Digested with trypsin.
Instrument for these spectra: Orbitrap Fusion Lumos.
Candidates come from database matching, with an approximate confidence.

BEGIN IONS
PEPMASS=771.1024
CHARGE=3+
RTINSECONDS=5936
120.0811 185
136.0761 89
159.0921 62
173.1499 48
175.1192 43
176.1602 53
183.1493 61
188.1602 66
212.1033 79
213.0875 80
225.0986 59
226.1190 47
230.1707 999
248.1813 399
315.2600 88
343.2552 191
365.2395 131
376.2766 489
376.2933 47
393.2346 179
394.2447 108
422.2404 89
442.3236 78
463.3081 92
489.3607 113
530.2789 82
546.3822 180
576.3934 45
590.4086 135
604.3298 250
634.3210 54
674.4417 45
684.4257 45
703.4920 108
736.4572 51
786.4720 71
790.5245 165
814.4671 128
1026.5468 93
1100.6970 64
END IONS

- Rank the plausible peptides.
  [+229.1629]-YPGGPLPDFPNHSLTLK[+229.1629] [99%]

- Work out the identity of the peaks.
  120.0811  imm. F
136.0761  imm. Y
212.1033  internal PGG
230.1707  intact tag
365.2395  a1
376.2766  y1
393.2346  b1
422.2404  internal PGGPL
489.3607  y2
590.4086  y3
604.3298  b4
703.4920  y4
786.4720  a6
790.5245  y5
814.4671  b6
1026.5468  b8

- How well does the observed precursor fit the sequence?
  Taking 771.0999 as the calculated m/z, the error equals +3.3 ppm.

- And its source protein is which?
  Adhesion G protein-coupled receptor B1 (Adgrb1, Q3UHD1), residues 1292 to 1308.